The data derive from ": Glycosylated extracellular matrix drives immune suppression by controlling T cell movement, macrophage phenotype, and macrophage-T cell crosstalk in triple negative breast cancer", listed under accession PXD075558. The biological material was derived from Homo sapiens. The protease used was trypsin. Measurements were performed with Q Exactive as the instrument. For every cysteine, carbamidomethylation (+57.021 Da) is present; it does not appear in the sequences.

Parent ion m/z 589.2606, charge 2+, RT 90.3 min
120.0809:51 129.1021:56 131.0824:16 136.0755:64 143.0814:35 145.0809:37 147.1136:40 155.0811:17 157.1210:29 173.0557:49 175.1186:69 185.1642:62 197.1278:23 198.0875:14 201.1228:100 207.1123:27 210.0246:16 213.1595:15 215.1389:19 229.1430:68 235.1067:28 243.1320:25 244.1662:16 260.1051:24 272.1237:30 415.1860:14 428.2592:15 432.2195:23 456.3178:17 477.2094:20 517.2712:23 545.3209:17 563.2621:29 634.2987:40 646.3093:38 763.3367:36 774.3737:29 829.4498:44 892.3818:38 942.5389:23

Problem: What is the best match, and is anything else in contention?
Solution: [+43.0058]-ELEEAMAGER (0.90)

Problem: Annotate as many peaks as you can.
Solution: y1 (175.1186) | y4 (432.2195) | y5 (563.2621) | y6 (634.2987) | y7 (763.3367) | y8 (892.3818) | b1 (173.0557) | b3 (415.1860) | internal-MAG (260.1051)

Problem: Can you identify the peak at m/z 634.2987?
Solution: m/z 634.2987: y6, the last 6 residues (AMAGER), charge 1+.

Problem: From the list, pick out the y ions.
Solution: y1, y4, y5, y6, y7 and y8.